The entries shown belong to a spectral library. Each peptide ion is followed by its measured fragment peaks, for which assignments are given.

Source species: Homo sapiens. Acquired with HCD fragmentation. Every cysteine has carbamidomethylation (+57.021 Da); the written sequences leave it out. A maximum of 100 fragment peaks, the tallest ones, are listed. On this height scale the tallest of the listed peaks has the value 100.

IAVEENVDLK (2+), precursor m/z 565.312
110.072 7
120.081 16
129.103 23 y1-H2O
130.087 8 y1-NH3
136.076 7
141.103 2
143.118 13 AV-CO internal
147.113 22 y1
157.134 63 a2
157.146 3
169.097 2
171.113 7 AV internal
171.150 33
175.120 12
183.115 3
185.056 2
185.129 100 b2
185.165 3
187.109 3
189.087 3
199.145 16
201.124 19 VE-CO internal
207.114 6
210.125 2
213.087 3
215.140 3
217.082 4
218.150 3
229.119 22 VE internal
231.098 3 EE-CO internal
239.176 7
241.082 6 EE-H2O internal
244.093 2 EN internal
244.130 2
256.004 8
259.094 9 EE internal
260.198 28 y2
262.142 2
279.021 2
284.010 24
284.198 10 b3
300.158 3 AVE internal
326.173 2
329.147 6 NVD internal
340.185 2
354.166 8
355.124 3 EEN-H2O internal
372.177 3
373.136 3 EEN internal
375.227 20 y3
394.940 3
400.184 3
426.197 6
428.255 3
430.231 7
440.175 2
448.270 2
453.975 4
454.193 4
455.967 2
458.185 4
465.960 7
471.990 7
472.204 7 VEEN internal
473.248 8 y8^2
474.292 7 y4
479.969 8
507.970 19
520.995 13
539.215 3
571.277 9
587.230 4
588.337 24 y5
630.342 3
642.307 7
659.378 18
673.367 3
686.300 10
699.372 8 y6-H2O
707.373 3
713.414 3
714.427 3
717.382 52 y6
758.439 8
800.449 9
811.403 2
820.426 2
821.423 4
823.417 2
828.421 12
829.410 9
830.427 3
846.423 89 y7
871.531 3
911.484 4
912.483 7
929.498 19
930.499 27
945.491 96 y8
1016.529 56 y9
Confidence: secure, 99%

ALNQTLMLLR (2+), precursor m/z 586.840
113.644 7
120.080 9
121.701 8
125.343 8
129.102 10
136.076 51
140.409 9
153.278 9
156.294 9
157.134 71 a2
161.989 10
162.616 10
175.119 16 y1
185.128 30 b2
192.102 56
228.137 10
237.124 68
239.237 12
243.109 27
247.108 54
265.119 27
288.203 23 y2
294.953 55
325.924 11
386.801 16
401.287 54 y3
404.224 29
426.253 16
445.310 14
502.977 22
532.329 28 y4
551.300 18
552.302 22
559.347 23
645.412 59 y5
664.359 14
680.336 29
746.458 77 y6
759.459 17
795.369 87
874.505 22
908.444 100
988.565 63 y8
989.555 19
1010.503 16
Confidence: probable, 90%

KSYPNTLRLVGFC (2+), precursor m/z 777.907
101.060 1
101.071 3
101.108 6 a1
102.055 2
110.072 4
115.086 2
120.081 10 imm. F
123.081 2
129.102 62
133.043 6 imm. C(cam)
136.076 16 imm. Y
138.963 2
145.978 2
149.346 2
151.086 2
162.023 2
171.113 2
175.119 6
178.054 2
179.048 40 y1
180.113 2
183.149 2
185.093 2
198.123 10 b2-H2O
199.107 2 b2-NH3
201.125 2
212.102 3 PN internal
216.134 7 b2
218.150 3
223.107 4
247.143 10
257.123 2
326.116 7 y2
331.176 6
333.191 3
343.176 13
349.187 2
351.203 3 a3
361.186 7 b3-H2O
371.138 3
379.199 15 b3
383.137 2 y3
446.229 2
463.255 2
513.346 2
572.842 3
579.809 2 y10-H2O^2
586.842 2 b10^2
588.818 3 y10^2
589.478 2
667.014 2
670.344 3 y11^2
670.844 3 y11^2 iso1
672.371 2
674.889 7
688.889 10 b12^2
734.371 2 y6-NH3
751.385 4 y6
760.395 3
768.899 4 p-H2O^2
864.475 3 y7
889.438 2
925.506 12
965.516 8 y8
1079.568 11 y9
1080.552 6
1144.663 3
1163.091 2
1172.685 3 b10
1176.618 100 y10
1339.683 18 y11
1376.741 3
1426.723 24 y12
Confidence: secure, 99%

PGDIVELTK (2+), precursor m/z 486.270
120.080 3
121.630 1
127.086 5 a2
129.102 10 y1-H2O
130.086 5 y1-NH3
147.113 11 y1
155.081 18 b2
170.092 3
173.128 3
175.119 4
187.143 4
201.123 4
215.139 34
217.081 1
218.095 2
226.117 1
229.119 1
230.149 2 y2-H2O
243.133 58
244.132 3
244.165 1
247.645 1
248.160 12 y2
270.108 23 b3
289.161 3
355.197 15 a4
356.219 5
361.243 10 y3
364.227 1
366.204 7
378.209 1
383.191 14 b4
402.245 7
413.217 1
420.735 1
438.172 3
439.664 2
472.272 2 y4-H2O
473.281 3
477.269 10 p-H2O^2
478.267 3
478.754 1
480.917 1
482.261 7 b5
490.286 10 y4
496.997 3
529.838 1
531.289 10
542.250 6
585.240 1
589.355 25 y5
597.766 3
598.268 3
599.344 1
606.274 9
611.302 8 b6
618.319 51
621.846 1
622.839 6
652.348 1
671.868 1
672.372 3
676.786 6
702.439 14 y6
713.396 1
714.373 1
724.391 6 b7
727.440 5
731.403 100
743.408 1
755.409 1
807.428 2 b8-H2O
817.312 1
817.464 32 y7
825.430 3 b8
842.445 6
860.445 25
874.486 63 y8
Confidence: probable, 90%

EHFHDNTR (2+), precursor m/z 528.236
110.072 30 imm. H
112.087 2 imm. R-NH3
120.081 2 imm. F
129.103 17
130.087 9
130.722 1
131.082 2
131.118 10
136.076 3
147.113 9
150.491 2
156.077 4
158.094 2 y1-NH3
159.077 2
159.092 2
166.061 10
169.060 2
170.093 2
175.119 17 y1
176.082 2
177.793 2
187.582 2
195.044 2
197.129 2
204.078 3
212.141 2
221.104 30
225.124 10
235.120 2
239.114 5 a2
242.150 19
244.166 2
249.099 72 b2-H2O
250.082 10
251.147 2
256.002 3
257.140 5 HF-CO internal
267.109 59 b2
269.160 3
272.172 22
273.029 4
276.167 3 y2
284.010 12
285.134 13 HF internal
287.171 5
291.399 2
312.122 2
313.187 3
321.651 12 y5^2
326.736 2
345.686 2
357.213 4
365.108 3
370.209 4
384.210 4
390.210 41 y3
395.188 18 y6^2
396.167 13 b3-H2O
402.683 4
414.178 31 b3
430.236 3
450.720 3
455.967 4
463.250 3
463.714 17 y7^2
477.777 3
478.278 3
483.260 4
496.995 10
497.215 2
505.237 48 y4
510.228 12
510.723 17
511.216 3
511.283 3
517.796 2
519.232 89 p-H2O^2
520.746 4
522.941 2
533.232 4 b4-H2O
614.316 3
615.359 3
642.297 100 y5
728.465 3
744.401 10
789.366 98 y6
815.443 45
849.417 3
870.397 2
900.428 4
1055.075 3
Confidence: secure, 99%